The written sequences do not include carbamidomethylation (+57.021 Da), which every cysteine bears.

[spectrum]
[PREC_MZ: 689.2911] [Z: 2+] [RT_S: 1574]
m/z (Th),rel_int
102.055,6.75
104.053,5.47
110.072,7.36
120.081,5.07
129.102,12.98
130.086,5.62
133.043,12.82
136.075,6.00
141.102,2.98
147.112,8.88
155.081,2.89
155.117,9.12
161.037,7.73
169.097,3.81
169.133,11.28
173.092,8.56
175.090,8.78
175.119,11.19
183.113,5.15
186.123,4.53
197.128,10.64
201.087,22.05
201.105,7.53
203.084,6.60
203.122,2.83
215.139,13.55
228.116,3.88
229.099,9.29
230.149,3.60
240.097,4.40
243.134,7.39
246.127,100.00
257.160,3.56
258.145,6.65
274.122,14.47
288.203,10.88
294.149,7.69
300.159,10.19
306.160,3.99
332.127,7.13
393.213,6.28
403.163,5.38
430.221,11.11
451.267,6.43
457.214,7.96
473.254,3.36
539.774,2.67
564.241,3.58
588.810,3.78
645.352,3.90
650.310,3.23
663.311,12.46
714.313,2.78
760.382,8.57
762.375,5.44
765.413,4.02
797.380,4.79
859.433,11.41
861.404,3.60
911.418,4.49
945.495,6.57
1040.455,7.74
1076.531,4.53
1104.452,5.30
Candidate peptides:
#1 CIENFEQYM(+15.99)K (prob. 99%)
Modified residues: oxidation on M9; Formula: C59H88N14O20S2; Calculated mass: 1376.5741 Da; Precursor error: -4.7 ppm; Matched intensity: 41%; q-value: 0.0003; From protein: EGF-like domain-containing protein (LOC106606371, A0A1S3S0Q1); Organism: Salmo salar
Ions assigned:
102.055 → immonium E
104.053 → immonium M
120.081 → immonium F
129.102 → y1-H2O
130.086 → y1-NH3
133.043 → a1
136.075 → immonium Y
147.112 → y1
230.149 → y2-CH4SO
246.127 → a2
274.122 → b2
294.149 → y2
393.213 → y3-CH4SO
403.163 → b3
457.214 → y3
650.310 → y5-CH4SO
714.313 → y5
797.380 → y6-CH4SO
1104.452 → y8

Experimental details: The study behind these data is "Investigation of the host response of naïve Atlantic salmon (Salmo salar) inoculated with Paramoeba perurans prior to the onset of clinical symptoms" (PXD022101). Sample species: Salmo salar. The sample was digested using trypsin. Fragmentation was carried out by HCD, with Q Exactive as the instrument.